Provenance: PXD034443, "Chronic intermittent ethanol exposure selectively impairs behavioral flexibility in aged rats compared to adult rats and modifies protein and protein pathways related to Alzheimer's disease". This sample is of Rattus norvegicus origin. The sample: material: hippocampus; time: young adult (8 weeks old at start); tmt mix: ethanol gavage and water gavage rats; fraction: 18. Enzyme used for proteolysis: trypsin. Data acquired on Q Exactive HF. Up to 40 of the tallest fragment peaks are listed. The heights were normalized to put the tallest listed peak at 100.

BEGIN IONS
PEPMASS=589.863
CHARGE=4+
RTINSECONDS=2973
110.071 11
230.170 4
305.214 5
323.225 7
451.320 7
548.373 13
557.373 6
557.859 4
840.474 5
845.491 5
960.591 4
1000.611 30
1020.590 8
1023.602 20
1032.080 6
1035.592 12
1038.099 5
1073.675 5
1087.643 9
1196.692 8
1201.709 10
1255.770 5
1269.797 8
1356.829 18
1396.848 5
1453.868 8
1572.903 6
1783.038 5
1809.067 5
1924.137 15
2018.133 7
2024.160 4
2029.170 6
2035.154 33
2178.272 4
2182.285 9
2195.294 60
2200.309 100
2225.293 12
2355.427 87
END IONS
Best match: [+304.2071]-LRPITDSPVIGAQRPK[+304.2071] (99%)
Molecular formula: C93[13C]14H184N26[15N]4O28
Monoisotopic mass: 2355.4247 Da
Bond coverage: 9 of 15
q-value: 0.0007
Species: Rattus norvegicus
Cleavage: one end was not made by the enzyme
Annotated peaks: 305.214 [intact tag] | 451.320 [y1] | 548.373 [y2] | 557.373 [b2-NH3] | 960.591 [y6] | 1000.611 [b6] | 1073.675 [y7] | 1087.643 [b7] | 1269.797 [y9] | 1356.829 [y10] | 1396.848 [b10] | 1453.868 [b11] | 1572.903 [y12] | 1783.038 [y14] | 1809.067 [b14]